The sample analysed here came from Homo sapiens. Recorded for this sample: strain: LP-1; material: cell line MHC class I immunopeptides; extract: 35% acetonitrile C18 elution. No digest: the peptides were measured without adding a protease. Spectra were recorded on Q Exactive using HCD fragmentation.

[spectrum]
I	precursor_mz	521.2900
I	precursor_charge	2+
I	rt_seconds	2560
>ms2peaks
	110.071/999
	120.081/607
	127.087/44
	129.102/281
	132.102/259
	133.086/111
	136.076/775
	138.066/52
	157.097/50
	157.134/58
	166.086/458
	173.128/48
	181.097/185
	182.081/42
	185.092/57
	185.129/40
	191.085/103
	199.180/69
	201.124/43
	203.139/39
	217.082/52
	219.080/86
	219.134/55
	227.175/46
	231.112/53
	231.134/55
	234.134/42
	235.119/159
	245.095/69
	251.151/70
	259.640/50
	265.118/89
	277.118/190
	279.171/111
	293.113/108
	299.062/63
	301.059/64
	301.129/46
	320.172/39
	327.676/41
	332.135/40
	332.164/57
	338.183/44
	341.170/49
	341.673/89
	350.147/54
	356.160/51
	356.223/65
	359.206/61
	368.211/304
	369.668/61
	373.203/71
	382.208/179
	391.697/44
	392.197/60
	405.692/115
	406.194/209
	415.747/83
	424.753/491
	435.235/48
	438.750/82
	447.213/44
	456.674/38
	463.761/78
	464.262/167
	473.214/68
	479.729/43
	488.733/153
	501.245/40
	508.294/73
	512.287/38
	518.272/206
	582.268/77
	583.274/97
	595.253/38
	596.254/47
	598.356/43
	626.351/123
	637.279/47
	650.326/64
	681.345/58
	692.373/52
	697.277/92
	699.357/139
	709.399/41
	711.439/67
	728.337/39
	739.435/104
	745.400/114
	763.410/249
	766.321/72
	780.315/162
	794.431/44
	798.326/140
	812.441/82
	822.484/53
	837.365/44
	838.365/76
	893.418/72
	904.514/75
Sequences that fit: {"HPDKTALIF": 0.99}
Elemental formula: C49H76N12O13; Precursor mass error: -0.0 ppm; Explained intensity: 31%; Bond coverage: 6 of 8; Protein match: Long-chain fatty acid transport protein 4 (SLC27A4, Q6P1M0); Protein positions: 87-95; Species: Homo sapiens; Measured neutral mass: 1040.565 Da; Residues whose order the peaks leave open: K4-A6
Ion assignments:
166.086  y1+
279.171  y2+
904.514  y8+
235.119  b2+
350.147  b3+
650.326  b6+
763.410  b7+
382.208  b7++
438.750  b8++
332.135  b3-H2O+
231.112  b4-NH3++
745.400  b7-H2O+
373.203  b7-H2O++
512.287  parent-H2O++
626.351  internal PDKTAL
110.071  imm. H
120.081  imm. F